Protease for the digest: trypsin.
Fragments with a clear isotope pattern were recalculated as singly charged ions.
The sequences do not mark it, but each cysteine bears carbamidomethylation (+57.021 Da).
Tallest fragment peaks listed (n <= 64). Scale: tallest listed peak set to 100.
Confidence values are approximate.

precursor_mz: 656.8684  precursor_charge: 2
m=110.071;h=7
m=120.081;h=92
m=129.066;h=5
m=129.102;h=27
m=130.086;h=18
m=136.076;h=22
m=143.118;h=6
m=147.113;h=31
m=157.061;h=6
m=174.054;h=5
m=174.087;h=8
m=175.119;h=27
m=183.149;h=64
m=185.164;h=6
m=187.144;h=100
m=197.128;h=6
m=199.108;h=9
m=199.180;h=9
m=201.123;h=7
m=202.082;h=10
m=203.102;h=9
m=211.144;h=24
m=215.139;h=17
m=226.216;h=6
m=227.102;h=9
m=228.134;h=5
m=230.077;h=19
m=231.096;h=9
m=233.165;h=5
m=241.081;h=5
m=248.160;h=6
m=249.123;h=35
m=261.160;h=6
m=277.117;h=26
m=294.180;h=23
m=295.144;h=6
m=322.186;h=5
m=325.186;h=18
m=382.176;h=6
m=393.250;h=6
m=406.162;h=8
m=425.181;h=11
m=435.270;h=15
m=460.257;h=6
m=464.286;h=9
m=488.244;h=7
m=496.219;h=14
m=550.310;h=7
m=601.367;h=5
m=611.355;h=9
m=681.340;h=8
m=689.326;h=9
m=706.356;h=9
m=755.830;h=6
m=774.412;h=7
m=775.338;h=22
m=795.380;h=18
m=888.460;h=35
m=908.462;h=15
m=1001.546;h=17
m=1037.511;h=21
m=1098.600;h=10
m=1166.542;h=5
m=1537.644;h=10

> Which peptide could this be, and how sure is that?
TLPLNYFAVFK (almost certain, 99%)

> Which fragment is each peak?
* 187.144 = a2
* 120.081 = imm F
* 183.149 = int(LP-CO)
* 888.460 = y7
* 147.113 = y1
* 129.102 = y1-H2O
* 211.144 = int(LP)
* 294.180 = y2
* 136.076 = imm Y
* 325.186 = int(PLN)
* 130.086 = y1-NH3
* 215.139 = b2
* 1001.546 = y8
* 496.219 = int(NYFA)
* 425.181 = int(NYF)
* 1098.600 = y9
* 464.286 = y4
* 706.356 = int(PLNYFA)
* 611.355 = y5
* 774.412 = y6
* 382.176 = int(YFA)
* 393.250 = y3
* 197.128 = b2-H2O
* 228.134 = int(LN)

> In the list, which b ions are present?
b2.

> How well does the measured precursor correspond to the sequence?
That is an error of -0.4 ppm, since the calculated m/z is 656.8686.

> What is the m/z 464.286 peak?
For m/z 464.286, the assignment is y4: the last 4 residues (AVFK), charge 1+.

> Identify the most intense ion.
At m/z 187.144: a2, corresponding to the first 2 residues (TL), charge 1+, minus CO.